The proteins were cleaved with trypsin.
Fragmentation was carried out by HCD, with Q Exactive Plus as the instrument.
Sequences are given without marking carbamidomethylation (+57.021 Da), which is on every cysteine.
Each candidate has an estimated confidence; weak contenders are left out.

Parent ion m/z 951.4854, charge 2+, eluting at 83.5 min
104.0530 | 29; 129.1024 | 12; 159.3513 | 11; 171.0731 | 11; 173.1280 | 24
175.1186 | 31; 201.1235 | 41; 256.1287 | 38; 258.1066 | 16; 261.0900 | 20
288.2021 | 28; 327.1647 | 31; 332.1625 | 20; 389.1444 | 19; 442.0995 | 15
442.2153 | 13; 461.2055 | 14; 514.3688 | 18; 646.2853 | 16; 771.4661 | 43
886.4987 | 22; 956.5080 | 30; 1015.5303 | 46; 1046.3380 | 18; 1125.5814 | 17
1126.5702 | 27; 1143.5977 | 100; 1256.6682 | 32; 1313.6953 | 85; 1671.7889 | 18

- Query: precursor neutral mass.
  Subtract 1.00728 from the m/z and multiply the result by 2: 1900.956 Da.

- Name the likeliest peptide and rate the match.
  SLMEQGIQEDEQLLLR - 0.99

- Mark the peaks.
  y1	175.1186
y2	288.2021
y4	514.3688
y6	771.4661
y7	886.4987
y8	1015.5303
y9	1143.5977
y11	1313.6953
b2	201.1235
b3	332.1625
b4	461.2055
b6	646.2853
y9-H2O	1125.5814
y9-NH3	1126.5702
a2	173.1280
int EQ	258.1066
int ME	261.0900
int MEQ	389.1444
imm. M	104.0530

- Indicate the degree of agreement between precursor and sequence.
  By calculation the m/z is 951.4855, which means an error of -0.1 ppm.